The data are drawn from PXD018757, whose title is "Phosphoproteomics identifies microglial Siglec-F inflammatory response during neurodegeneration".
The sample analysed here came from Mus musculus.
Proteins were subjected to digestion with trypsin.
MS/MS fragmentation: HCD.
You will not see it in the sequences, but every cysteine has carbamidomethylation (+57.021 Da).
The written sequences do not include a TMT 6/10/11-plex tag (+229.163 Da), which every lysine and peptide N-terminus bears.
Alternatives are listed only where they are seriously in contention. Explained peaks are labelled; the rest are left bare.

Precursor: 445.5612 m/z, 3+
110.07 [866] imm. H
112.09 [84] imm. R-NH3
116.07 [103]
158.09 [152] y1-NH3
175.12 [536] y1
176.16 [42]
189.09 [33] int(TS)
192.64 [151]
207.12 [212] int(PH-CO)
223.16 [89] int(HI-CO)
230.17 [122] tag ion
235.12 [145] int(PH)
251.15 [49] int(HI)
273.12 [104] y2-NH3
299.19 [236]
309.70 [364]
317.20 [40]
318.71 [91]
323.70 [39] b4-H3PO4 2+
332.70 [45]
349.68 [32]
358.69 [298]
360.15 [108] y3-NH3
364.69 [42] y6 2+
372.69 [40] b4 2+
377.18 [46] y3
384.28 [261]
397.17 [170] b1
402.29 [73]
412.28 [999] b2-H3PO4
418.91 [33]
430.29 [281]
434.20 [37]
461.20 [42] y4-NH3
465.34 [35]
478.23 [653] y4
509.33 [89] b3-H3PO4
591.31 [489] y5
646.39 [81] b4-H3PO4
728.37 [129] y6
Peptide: S[Phospho]IPHITSDR
Certainty: confident
Mods: phosphorylation on S1; Monoisotopic mass: 1333.6594 Da; Explained intensity: 71%; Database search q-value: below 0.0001; Protein: Dihydropyrimidinase-related protein 1 (Crmp1, P97427); Precursor neutral mass: 1333.662 Da; Order not fixed by the main ion series: I2-P3, S7-D8